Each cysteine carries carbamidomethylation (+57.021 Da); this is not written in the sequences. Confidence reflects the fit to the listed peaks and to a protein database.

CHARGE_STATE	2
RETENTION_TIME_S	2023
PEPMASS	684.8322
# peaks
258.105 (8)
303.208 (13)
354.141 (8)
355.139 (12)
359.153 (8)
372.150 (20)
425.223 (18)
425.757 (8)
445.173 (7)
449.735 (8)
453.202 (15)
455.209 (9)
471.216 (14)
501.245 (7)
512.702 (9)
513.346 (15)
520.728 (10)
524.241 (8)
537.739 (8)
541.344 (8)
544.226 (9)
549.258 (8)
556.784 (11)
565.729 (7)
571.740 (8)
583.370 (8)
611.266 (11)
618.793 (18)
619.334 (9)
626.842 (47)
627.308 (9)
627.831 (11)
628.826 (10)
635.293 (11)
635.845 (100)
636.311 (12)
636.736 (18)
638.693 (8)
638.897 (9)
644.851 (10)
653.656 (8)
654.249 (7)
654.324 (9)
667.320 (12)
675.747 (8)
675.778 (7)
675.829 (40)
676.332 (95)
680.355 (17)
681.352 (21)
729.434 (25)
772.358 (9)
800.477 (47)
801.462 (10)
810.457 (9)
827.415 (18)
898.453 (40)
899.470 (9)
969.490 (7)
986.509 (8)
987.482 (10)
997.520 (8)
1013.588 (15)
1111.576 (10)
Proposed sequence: EQNVAFS[+79.9663]PLKR (confidence 0.99)
Theoretical neutral mass: 1367.6599 Da
Matched intensity: 53%
Bond coverage: 7 of 10
Organism: Homo sapiens
Neutral mass: 1367.650 Da
Residues the ladder does not order: E1-Q2, P8-L9, K10-R11
Assigned peaks: 258.105 b2; 303.208 y2; 354.141 b3-H2O; 372.150 b3; 449.735 y7²⁺; 453.202 b4-H2O; 471.216 b4; 513.346 y4; 524.241 b5-H2O; 635.845 prec-H3PO4²⁺; 675.829 prec-H2O²⁺; 676.332 prec-NH3²⁺; 680.355 y5; 729.434 y6-H3PO4; 800.477 y7-H3PO4; 827.415 y6; 898.453 y7; 997.520 y8; 1013.588 y9-H3PO4; 1111.576 y9

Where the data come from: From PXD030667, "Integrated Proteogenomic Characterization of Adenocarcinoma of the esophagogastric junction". The biological source of the sample is Homo sapiens. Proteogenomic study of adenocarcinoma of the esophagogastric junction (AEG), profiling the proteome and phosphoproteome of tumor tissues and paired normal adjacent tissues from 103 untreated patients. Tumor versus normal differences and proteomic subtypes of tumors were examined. Enzyme used for proteolysis: trypsin. Data were collected on autoflex.